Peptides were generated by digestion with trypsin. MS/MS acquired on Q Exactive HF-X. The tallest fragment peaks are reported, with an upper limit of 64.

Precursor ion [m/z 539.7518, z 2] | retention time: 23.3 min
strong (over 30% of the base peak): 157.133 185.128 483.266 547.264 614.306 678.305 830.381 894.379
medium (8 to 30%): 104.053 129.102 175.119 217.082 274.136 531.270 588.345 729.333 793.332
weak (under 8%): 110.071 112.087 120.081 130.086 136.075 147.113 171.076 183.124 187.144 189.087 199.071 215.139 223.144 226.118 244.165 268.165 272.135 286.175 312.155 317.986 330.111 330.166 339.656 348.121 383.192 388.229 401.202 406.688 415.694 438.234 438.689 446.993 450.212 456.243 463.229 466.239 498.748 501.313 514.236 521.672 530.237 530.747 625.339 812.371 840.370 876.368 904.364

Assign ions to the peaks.
y1 175.119
y3 450.212
y4 547.264
y4++ 274.136
y5 678.305
y5++ 339.656
y6 793.332
y7 894.379
b2 185.128
b3 286.175
b4 401.202
y4-CH4SO 483.266
y4-NH3 530.237
y5-CH4SO 614.306
y6-CH4SO 729.333
y7-CH4SO 830.381
y7-H2O 876.368
y7-H2O++ 438.689
b3-H2O 268.165
b4-H2O 383.192
b5-H2O 514.236
a2 157.133
parent-H2O++ 530.747
int(LT-CO) 187.144
int(TD-CO) 189.087
int(TD-H2O) 199.071
int(LT) 215.139
int(TD) 217.082
int(PQ) 226.118
int(LTD-H2O) 312.155
int(TDM-H2O) 330.111
int(LTD) 330.166
int(TDM) 348.121
imm(M) 104.053
imm(R-NH3) 112.087

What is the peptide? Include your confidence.
ALTDMPQM(+15.99)R [90%]